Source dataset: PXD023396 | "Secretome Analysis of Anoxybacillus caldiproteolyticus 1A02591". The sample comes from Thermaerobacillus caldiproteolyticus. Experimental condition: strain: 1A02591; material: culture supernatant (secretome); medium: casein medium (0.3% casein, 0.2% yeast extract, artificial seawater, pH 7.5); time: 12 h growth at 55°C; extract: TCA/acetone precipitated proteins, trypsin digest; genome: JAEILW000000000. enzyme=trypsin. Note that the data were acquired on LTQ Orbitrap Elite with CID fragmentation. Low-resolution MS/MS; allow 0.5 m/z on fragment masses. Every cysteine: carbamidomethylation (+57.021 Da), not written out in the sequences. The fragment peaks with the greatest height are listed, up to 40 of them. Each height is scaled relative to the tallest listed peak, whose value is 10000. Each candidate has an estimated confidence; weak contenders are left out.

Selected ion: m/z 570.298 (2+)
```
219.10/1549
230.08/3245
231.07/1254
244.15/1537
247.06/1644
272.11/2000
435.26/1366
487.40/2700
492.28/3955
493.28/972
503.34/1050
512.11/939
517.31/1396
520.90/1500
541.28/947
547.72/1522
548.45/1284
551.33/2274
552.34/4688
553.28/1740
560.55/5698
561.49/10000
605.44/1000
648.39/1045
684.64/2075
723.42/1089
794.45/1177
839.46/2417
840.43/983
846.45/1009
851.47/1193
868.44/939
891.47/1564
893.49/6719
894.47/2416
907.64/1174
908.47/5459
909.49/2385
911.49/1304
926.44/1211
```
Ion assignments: 272.11: y2, 435.26: y3, 492.28: y4, 605.44: y5, 893.49: y8, 520.90: y9²⁺, 247.06: b2, 648.39: b6, 868.44: b8, 517.31: b5-H2O, 851.47: b8-NH3, 219.10: a2, 561.49: p-H2O²⁺, 493.28: y4 M+1, 894.47: y8 M+1
Top hit: VFSSNLGYPR (secure)
Calculated monoisotopic mass: 1138.5771 Da | Bond coverage: 6 of 9 | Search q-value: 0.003 | Protein: 5-methyltetrahydropteroyltriglutamate--homocysteine methyltransferase (metE, A0A7V9Z791) | Protein positions: 3-12 | Species: Thermaerobacillus caldiproteolyticus | Peptide ends: one end was not made by the enzyme